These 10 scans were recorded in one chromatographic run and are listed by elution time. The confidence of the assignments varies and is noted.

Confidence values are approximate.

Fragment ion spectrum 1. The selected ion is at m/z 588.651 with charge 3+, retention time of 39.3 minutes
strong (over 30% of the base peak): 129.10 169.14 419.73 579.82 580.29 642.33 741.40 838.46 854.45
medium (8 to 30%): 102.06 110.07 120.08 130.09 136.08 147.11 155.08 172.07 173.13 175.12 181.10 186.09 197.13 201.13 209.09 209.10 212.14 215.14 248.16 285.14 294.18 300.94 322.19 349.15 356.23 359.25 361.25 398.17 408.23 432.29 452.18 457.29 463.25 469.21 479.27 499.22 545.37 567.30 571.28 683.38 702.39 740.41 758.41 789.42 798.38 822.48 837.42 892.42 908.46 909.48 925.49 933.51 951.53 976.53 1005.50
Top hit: KVQTPEGNAPVYANFK at M+1
Est. probability: 0.99
Annotated peaks: imm. E (102.06); imm. F (120.08); y1-H2O (129.10); y1-NH3 (130.09); imm. Y (136.08); y1 (147.11); int PV-CO (169.14); int GN (172.07); int NA (186.09); int PV (197.13); y2 (294.18); int YAN (349.15); b3 (356.23); int PEGN (398.17); y3 (408.23); y7(2+) (419.73); b4 (457.29); b9(2+) (463.25); int PEGNA (469.21); y4 (479.27); y5 (642.33); b6 (683.38); b7 (740.41); y6 (741.40); b8-NH3 (837.42); y7 (838.46); b8 (854.45); b9-NH3 (908.46); b9 (925.49)

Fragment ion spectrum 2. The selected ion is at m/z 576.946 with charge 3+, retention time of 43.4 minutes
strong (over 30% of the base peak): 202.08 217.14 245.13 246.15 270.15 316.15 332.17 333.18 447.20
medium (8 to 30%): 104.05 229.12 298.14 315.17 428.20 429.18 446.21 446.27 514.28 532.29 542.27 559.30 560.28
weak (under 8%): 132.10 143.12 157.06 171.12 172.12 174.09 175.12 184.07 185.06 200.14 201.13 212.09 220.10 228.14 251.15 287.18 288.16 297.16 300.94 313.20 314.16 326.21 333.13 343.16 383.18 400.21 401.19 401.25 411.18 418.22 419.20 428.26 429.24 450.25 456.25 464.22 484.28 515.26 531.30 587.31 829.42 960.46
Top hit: VAGETYFMNQHGFAR at M+1
Est. probability: 0.60
Annotated peaks: imm. M (104.05); a2 (143.12); b2 (171.12); y1 (175.12); a3 (200.14); b3 (228.14); y4 (450.25); y5 (587.31); y7 (829.42); y8 (960.46)

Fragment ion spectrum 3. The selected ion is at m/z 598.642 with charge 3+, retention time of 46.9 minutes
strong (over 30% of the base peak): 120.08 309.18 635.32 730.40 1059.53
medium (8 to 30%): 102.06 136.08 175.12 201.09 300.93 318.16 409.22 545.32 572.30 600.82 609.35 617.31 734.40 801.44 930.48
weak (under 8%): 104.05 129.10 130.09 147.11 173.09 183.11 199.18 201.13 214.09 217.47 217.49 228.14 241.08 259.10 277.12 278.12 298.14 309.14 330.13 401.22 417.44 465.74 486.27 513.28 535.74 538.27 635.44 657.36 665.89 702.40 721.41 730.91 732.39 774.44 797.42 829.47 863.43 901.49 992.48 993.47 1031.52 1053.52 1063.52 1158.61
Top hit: RISEMIAEEVPEAYR at M+1
Est. probability: 0.99
Annotated peaks: imm. E (102.06); imm. M (104.05); imm. Y (136.08); int AE-CO (173.09); y1 (175.12); int IS-H2O (183.11); int AE (201.09); int IS (201.13); int EE-H2O (241.08); int EE (259.10); int PEA (298.14); y5(2+) (318.16); int AEE (330.13); b7(2+) (401.22); y3 (409.22); b8(2+) (465.74); b4 (486.27); y4 (538.27); b5 (617.31); y5 (635.32); a6 (702.40); b6 (730.40); y6 (734.40); b7 (801.44); y7 (863.43); b8 (930.48); y8 (992.48); a9 (1031.52); b9 (1059.53); y9 (1063.52); b10 (1158.61)

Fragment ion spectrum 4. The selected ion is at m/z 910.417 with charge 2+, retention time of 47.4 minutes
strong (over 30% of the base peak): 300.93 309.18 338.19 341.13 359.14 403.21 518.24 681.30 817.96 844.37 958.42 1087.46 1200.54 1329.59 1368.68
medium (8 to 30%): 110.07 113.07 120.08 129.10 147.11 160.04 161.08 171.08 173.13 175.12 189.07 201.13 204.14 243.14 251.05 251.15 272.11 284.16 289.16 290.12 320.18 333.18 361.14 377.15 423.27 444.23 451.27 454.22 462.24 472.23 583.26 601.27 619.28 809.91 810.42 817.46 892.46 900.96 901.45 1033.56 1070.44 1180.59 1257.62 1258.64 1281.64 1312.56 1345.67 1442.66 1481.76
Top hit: GMTSIEIENYYDNNR at M+1
Est. probability: 0.99
Annotated peaks: a2 (161.08); int SI-CO (173.13); y1 (175.12); b2 (189.07); int SI (201.13); int IE (243.14); b3-H2O (272.11); y2 (289.16); b3 (290.12); b4-H2O (359.14); b4 (377.15); y3 (403.21); b5-H2O (472.23); y4 (518.24); b6-H2O (601.27); b6 (619.28); y5 (681.30); y6 (844.37); y7 (958.42); y8-NH3 (1070.44); y8 (1087.46); y9 (1200.54); y10-NH3 (1312.56); y10 (1329.59); y11 (1442.66)

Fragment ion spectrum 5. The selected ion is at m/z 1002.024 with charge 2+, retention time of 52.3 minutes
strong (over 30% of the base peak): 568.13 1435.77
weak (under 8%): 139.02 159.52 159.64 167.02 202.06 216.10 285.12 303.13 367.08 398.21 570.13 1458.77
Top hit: TNSIQPLNTIITEM(ox)APDK at M+1
Est. probability: 0.55
Annotated peaks: b2 (216.10); b3-H2O (285.12); b3 (303.13); b4-H2O (398.21); y13 (1458.77)

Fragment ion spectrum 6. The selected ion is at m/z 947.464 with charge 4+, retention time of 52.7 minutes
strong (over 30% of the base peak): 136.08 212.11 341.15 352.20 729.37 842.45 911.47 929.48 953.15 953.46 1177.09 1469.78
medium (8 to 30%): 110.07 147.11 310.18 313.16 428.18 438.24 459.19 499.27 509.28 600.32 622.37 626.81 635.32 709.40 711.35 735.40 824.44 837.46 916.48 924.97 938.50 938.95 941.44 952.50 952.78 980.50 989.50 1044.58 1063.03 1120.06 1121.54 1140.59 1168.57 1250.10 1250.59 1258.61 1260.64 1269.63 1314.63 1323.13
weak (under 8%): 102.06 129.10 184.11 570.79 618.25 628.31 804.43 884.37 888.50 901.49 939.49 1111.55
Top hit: TLHFTELSPNEYNNFENQHPLGTYTQSIAQYK at M+2
Est. probability: 0.99
Annotated peaks: imm. E (102.06); imm. H (110.07); y1-H2O (129.10); imm. Y (136.08); y1 (147.11); int PN-CO (184.11); int PN (212.11); y2 (310.18); int PNE (341.15); b3 (352.20); int SPNE (428.18); y3 (438.24); b4 (499.27); y4 (509.28); b10(2+) (570.79); b5 (600.32); y5 (622.37); b11-NH3(2+) (626.81); b11(2+) (635.32); y6 (709.40); b6-H2O (711.35); b6 (729.37); y13(2+) (735.40); b7-H2O (824.44); y7 (837.46); b7 (842.45); a8 (901.49); b8-H2O (911.47); y16(2+) (924.97); b8 (929.48); y8 (938.50); y24(3+) (952.78); y17-H2O(2+) (980.50); y17(2+) (989.50); y18(2+) (1063.03); y19-NH3(2+) (1111.55); y19(2+) (1120.06); b10 (1140.59); y20-NH3(2+) (1168.57); y20(2+) (1177.09); y21-NH3(2+) (1250.10); y21-NH3(2+) M+1 (1250.59); y21(2+) (1258.61); b11 (1269.63); y22-NH3(2+) (1314.63); y22(2+) (1323.13); y13 (1469.78)

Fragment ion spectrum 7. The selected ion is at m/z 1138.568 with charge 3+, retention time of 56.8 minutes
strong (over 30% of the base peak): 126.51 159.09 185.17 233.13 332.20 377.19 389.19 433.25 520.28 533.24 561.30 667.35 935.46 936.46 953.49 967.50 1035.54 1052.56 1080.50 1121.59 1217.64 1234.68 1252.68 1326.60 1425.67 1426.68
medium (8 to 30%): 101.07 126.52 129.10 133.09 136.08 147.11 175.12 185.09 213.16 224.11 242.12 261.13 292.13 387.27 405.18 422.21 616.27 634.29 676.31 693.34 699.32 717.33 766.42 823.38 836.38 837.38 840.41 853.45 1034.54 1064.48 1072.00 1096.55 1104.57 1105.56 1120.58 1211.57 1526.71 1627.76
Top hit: QANIHEFIVSLPSGYQTTVDDENSVFSTGQK at M+2
Est. probability: 0.99
Annotated peaks: a1 (101.07); y1-H2O (129.10); imm. Y (136.08); y1 (147.11); int PS (185.09); int IV-CO (185.17); int IV (213.16); int PSG-H2O (224.11); int PSG (242.12); int YQ (292.13); y3 (332.20); int PSGY (405.18); y4 (433.25); y5 (520.28); int PSGYQ (533.24); b10-H2O(2+) (561.30); int PSGYQT (634.29); y6 (667.35); b6-NH3 (676.31); b6 (693.34); y7 (766.42); b7-NH3 (823.38); b7 (840.41); y8 (853.45); b8-NH3 (936.46); b8 (953.49); y9 (967.50); b9-NH3 (1035.54); b9 (1052.56); y20(2+) (1080.50); y10 (1096.55); b10-H2O (1121.59); y11 (1211.57); b11-H2O (1234.68); b11 (1252.68); y12 (1326.60); y13 (1425.67); y13 M+1 (1426.68); y14 (1526.71); y15 (1627.76)

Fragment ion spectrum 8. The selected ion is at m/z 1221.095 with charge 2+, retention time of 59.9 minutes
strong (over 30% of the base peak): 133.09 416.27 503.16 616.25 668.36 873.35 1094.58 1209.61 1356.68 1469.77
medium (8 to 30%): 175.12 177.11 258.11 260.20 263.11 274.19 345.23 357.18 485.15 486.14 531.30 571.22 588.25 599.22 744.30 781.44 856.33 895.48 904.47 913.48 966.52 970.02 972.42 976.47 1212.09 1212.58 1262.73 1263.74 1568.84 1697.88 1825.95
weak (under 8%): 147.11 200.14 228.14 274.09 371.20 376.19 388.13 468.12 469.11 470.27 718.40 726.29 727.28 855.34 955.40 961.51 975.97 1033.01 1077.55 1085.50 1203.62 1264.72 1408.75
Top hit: (fo)-MNNDIQEVLFDQANIHDAAVR
Est. probability: 0.35
Annotated peaks: y1 (175.12); int NI-CO (200.14); int NI (228.14); int QE (258.11); int FD (263.11); b2 (274.09); y2 (274.19); y3 (345.23); int DIQ (357.18); int IQE (371.20); int LFD (376.19); b3 (388.13); y4 (416.27); int IQEV (470.27); b4-H2O (485.15); b4-NH3 (486.14); b4 (503.16); y5 (531.30); a5 (588.25); b5-NH3 (599.22); b5 (616.25); y6 (668.36); b6-H2O (726.29); b6-NH3 (727.28); b6 (744.30); y7 (781.44); b7-H2O (855.34); b7-NH3 (856.33); b7 (873.35); y8 (895.48); y16-H2O(2+) (904.47); y16(2+) (913.48); b8-NH3 (955.40); y17-NH3(2+) (961.51); y9 (966.52); y17(2+) (970.02); b8 (972.42); y10-NH3 (1077.55); b9 (1085.50); y10 (1094.58); y11 (1209.61); p-H2O(2+) (1212.09); p-NH3(2+) (1212.58); y12 (1356.68); y13 (1469.77); y14 (1568.84); y15 (1697.88); y16 (1825.95)

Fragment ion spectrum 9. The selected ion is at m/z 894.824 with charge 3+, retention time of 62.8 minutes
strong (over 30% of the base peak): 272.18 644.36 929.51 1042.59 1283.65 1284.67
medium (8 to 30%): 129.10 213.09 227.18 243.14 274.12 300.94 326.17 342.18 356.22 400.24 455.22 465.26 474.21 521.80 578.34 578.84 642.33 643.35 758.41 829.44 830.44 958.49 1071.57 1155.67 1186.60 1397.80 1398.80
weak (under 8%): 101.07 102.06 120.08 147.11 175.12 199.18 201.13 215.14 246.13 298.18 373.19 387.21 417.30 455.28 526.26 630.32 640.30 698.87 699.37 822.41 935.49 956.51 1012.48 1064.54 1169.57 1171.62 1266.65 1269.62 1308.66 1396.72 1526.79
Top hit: KVTDGESIVLIELPDIEANPFQPR at M+2
Est. probability: 0.99
Annotated peaks: imm. Q (101.07); imm. E (102.06); imm. F (120.08); y1 (175.12); int LI-CO (199.18); int VT (201.13); int PD (213.09); int IE-CO (215.14); int LI (227.18); int IE (243.14); y2 (272.18); int LPD (326.17); int LIE (356.22); int PFQ (373.19); y3 (400.24); int ELPD (455.22); b9(2+) (465.26); b10(2+) (521.80); int PDIEA (526.26); b11(2+) (578.34); b11(2+) M+1 (578.84); b6 (630.32); int PDIEAN (640.30); y11(2+) (642.33); y5 (644.36); y12(2+) (698.87); y12(2+) M+1 (699.37); y6 (758.41); y7 (829.44); b8 (830.44); b9 (929.51); y8 (958.49); b10 (1042.59); y9 (1071.57); b11 (1155.67); y10-NH3 (1169.57); y10 (1186.60); y11 (1283.65); y11 M+1 (1284.67); b13 (1397.80); b13 M+1 (1398.80)

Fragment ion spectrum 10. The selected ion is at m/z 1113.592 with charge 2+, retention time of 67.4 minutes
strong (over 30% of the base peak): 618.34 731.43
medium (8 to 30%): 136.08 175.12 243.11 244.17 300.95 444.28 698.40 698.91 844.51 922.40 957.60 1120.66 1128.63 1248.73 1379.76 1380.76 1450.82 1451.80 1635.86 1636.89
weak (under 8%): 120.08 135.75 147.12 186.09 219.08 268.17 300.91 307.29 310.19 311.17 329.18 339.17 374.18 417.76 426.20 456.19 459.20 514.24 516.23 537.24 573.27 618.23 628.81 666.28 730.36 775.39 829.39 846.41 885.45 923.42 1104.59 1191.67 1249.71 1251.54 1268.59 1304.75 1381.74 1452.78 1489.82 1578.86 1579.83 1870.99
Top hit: ANGLSFGQAMQYIILPQAFR at M+1
Est. probability: 0.85
Alternative assignments: ANGLSFGQAMQ(deam)YIILPQAFR (confidence 0.10)
Annotated peaks for the leading candidate: imm. F (120.08); imm. Y (136.08); y1 (175.12); b2 (186.09); b3 (243.11); b4-NH3 (339.17); b5-NH3 (426.20); b6-NH3 (573.27); y5 (618.34); y6 (731.43); b8 (775.39); b9-NH3 (829.39); y7 (844.51); b9 (846.41); y8 (957.60); p-NH3(2+) (1104.59); y9 (1120.66); y10 (1248.73); b12-NH3 (1251.54); b12 (1268.59); y11 (1379.76); y11 M+1 (1380.76); y12 (1450.82); y13 (1578.86); y14 (1635.86)

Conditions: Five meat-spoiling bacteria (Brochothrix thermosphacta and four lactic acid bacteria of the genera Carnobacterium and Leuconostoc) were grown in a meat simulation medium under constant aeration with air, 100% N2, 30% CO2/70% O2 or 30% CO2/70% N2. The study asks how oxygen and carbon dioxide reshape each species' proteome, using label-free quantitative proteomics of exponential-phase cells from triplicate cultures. Sample conditions: material: bacterial cells; medium: meat simulation medium; time: exponential growth phase. Enzymatic digestion was performed using trypsin. Instrument and fragmentation method: Q Exactive HF-X, HCD.